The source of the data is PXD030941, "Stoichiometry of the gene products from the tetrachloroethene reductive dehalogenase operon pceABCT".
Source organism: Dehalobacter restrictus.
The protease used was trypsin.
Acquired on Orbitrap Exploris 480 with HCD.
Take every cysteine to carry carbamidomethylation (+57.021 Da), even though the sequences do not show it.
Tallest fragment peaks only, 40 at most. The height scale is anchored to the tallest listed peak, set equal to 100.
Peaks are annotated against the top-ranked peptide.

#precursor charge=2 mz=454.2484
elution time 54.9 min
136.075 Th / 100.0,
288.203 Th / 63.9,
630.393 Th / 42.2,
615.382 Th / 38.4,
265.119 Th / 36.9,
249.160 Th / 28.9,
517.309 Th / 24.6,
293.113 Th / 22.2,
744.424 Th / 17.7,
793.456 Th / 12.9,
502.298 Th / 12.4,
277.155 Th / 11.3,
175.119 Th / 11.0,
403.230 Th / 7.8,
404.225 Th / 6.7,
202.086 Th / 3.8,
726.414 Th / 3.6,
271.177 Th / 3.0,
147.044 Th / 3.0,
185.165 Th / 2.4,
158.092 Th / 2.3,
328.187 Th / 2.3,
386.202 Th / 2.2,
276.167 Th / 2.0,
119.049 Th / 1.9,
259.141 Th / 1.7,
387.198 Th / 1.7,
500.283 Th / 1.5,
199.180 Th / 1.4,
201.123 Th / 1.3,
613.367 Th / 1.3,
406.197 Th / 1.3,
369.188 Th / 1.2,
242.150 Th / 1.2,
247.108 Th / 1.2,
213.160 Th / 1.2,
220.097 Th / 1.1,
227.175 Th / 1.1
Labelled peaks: Y immonium 136.075; y1-NH3 158.092; y1 175.119; int. IV-CO 185.165; int. IV 213.160; a2 265.119; y2-NH3 271.177; y2 288.203; b2 293.113; int. IVD 328.187; y3-NH3 386.202; y3 403.230; b3 406.197; y4 502.298; y5 615.382; y6-H2O 726.414; y6 744.424
Top candidate: YEIVDIR, probability 99%
PTMs: none
Elemental formula: C41H66N10O13
Monoisotopic mass: 906.4811 Da
Intensity explained: 68%
Cleavages seen: 6 of 6
Taxon: Dehalobacter restrictus
Precursor neutral mass: 906.482 Da
Order not fixed by the main ion series: none